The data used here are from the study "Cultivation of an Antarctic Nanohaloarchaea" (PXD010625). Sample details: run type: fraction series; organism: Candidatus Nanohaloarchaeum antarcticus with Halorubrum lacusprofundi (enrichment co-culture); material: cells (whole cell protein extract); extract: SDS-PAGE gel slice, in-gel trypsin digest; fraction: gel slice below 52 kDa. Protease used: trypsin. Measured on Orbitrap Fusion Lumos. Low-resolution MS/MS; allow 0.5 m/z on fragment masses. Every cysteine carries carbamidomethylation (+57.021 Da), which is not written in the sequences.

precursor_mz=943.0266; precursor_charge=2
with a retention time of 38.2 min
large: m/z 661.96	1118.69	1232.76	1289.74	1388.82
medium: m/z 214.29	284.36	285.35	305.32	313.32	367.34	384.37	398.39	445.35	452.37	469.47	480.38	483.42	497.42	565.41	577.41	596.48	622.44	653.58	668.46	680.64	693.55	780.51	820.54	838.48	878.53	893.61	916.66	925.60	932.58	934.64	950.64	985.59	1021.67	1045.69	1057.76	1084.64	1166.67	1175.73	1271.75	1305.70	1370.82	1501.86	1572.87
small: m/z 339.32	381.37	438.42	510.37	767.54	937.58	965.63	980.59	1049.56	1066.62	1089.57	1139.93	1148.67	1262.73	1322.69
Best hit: VNVAIVGGGPAGLSAGLFTGK (prob. 99%)
Elemental formula: C85H141N23O25 | Calculated mass: 1884.0469 Da | Precursor mass error: -4.4 ppm | Explained intensity: 65% | Bond coverage: 16 of 20 | Order not fixed by the main ion series: V1-N2, S14-A15, T19-K21
What each peak is: b2 214.29, a3 285.35, y3 305.32, b3 313.32, b4-NH3 367.34, b4 384.37, y4 452.37, a5 469.47, b5-NH3 480.38, b5 497.42, y5 565.41, b6 596.48, y6 622.44, b7 653.58, y7 or b8-NH3 693.55, b9 767.54, y8 780.51, y9 893.61, y10-H2O 932.58, y10 950.64, y11 1021.67, y12 1118.69, y13 1175.73, y14 1232.76, y15-H2O 1271.75, y15 1289.74, y16-H2O 1370.82, y16 1388.82, y17 1501.86, y18 1572.87